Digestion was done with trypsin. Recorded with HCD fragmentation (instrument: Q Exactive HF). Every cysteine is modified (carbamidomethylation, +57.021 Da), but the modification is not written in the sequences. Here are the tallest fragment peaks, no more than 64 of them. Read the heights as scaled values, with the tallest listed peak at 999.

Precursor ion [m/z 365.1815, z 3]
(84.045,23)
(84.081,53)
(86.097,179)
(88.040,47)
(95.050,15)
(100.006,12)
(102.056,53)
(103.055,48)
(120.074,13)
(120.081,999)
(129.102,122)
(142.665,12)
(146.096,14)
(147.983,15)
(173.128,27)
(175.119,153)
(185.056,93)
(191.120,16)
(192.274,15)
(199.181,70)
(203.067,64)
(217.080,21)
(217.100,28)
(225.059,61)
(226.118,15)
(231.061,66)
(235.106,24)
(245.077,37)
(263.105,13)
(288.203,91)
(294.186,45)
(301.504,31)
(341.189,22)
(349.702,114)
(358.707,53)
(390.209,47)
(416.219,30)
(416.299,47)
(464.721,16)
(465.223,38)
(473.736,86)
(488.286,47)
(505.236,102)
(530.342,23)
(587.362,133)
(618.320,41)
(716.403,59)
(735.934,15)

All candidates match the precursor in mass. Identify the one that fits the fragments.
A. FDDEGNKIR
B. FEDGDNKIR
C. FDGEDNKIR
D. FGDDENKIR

Answer: A
For the b and y ions, the match counts are 11 for A, 5 for B, 7 for C and 5 for D.

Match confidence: 0.99
Explained peaks: 120.081 -> F immonium | 86.097 -> L/I immonium | 175.119 -> y1 | 587.362 -> y5 | 349.702 -> y6-H2O(2+) | 288.203 -> y2 | 473.736 -> y8(2+) | 231.061 -> internal DD | 203.067 -> internal DD-CO | 716.403 -> y6 | 102.056 -> E immonium | 84.081 -> K-NH3 immonium | 358.707 -> y6(2+) | 416.299 -> y3 | 88.040 -> D immonium | 294.186 -> y5(2+) | 465.223 -> y8-NH3(2+) | 245.077 -> internal DE | 416.219 -> y7(2+) | 235.106 -> a2 | 84.045 -> E-H2O immonium | 530.342 -> y4 | 464.721 -> y8-H2O(2+) | 263.105 -> b2